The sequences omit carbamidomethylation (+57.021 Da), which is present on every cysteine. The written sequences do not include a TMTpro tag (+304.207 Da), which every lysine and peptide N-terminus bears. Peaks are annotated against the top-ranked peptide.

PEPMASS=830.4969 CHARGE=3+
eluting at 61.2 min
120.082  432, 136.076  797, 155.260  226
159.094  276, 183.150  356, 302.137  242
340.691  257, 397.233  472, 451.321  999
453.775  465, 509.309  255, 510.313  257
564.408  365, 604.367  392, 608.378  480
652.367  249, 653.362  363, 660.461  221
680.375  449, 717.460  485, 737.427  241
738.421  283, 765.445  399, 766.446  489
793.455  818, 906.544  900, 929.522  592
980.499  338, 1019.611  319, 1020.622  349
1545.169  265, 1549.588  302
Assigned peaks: 120.082 is Imm-F | 136.076 is Imm-Y | 302.137 is internal-TEA | 451.321 is y1 | 564.408 is y2 | 652.367 is a3 | 660.461 is y3-NH3 | 680.375 is b3 | 793.455 is b4 | 906.544 is b5 | 1019.611 is b6 | 1020.622 is b6 13C
ID: NNFLIISYTEAIEILK [90%]
Modified residues: only the fixed ones
Matched intensity: 46%
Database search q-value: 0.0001
Source protein: Asparaginyl-tRNA synthetase (Nars2, Q8BGV0)
Protein positions: 316-331
Organism: Mus musculus
Precursor neutral mass: 2488.469 Da

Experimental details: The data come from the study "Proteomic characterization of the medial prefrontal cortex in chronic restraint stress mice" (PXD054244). The sample under study is from Mus musculus. Sample conditions: material: medial prefrontal cortex. Digest: trypsin. What were the spectra measured on? Orbitrap Fusion Lumos.